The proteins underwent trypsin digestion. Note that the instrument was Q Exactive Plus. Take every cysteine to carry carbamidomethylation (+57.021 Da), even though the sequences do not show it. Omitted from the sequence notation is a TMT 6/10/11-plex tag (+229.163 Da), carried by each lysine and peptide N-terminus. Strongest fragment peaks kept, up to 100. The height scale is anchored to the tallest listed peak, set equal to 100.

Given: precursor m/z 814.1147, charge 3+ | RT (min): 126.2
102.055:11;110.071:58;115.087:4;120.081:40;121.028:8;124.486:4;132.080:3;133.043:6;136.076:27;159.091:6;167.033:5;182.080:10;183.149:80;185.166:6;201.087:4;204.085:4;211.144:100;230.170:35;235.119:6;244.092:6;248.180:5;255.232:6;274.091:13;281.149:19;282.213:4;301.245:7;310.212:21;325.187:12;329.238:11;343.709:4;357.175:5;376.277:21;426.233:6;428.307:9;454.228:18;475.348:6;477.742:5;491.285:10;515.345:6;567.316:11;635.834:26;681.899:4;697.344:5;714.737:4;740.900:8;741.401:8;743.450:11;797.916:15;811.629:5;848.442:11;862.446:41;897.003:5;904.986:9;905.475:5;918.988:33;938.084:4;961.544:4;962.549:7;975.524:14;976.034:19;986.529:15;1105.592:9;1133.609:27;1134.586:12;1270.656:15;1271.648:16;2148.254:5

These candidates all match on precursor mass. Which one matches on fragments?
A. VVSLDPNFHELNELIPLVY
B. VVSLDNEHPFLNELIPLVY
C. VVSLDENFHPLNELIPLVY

Option C, VVSLDENFHPLNELIPLVY. Count of matched b and y ions: 12 for A, 13 for B and 16 for C.

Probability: 99%
Annotated peaks: 102.06 is immonium E, 110.07 is immonium H, 120.08 is immonium F, 136.08 is immonium Y, 182.08 is y1+, 183.15 is int. PL-CO, 211.14 is int. PL, 230.17 is cleaved tag, 235.12 is int. HP, 244.09 is int. EN, 281.15 is y2+, 301.25 is a1+, 310.21 is int. PLV, 325.19 is int. PLN, 329.24 is b1+, 357.18 is int. LNE, 428.31 is b2+, 454.23 is int. PLNE, 491.29 is y4+, 515.35 is b3+, 567.32 is int. PLNEL, 635.83 is b9++, 740.90 is b11++, 741.40 is b11++ iso1, 743.45 is b5+, 797.92 is b12++, 862.45 is b13++, 918.99 is b14++, 975.52 is b15++, 976.03 is b15++ iso1, 986.53 is b7+, 1133.61 is b8+, 1270.66 is b9+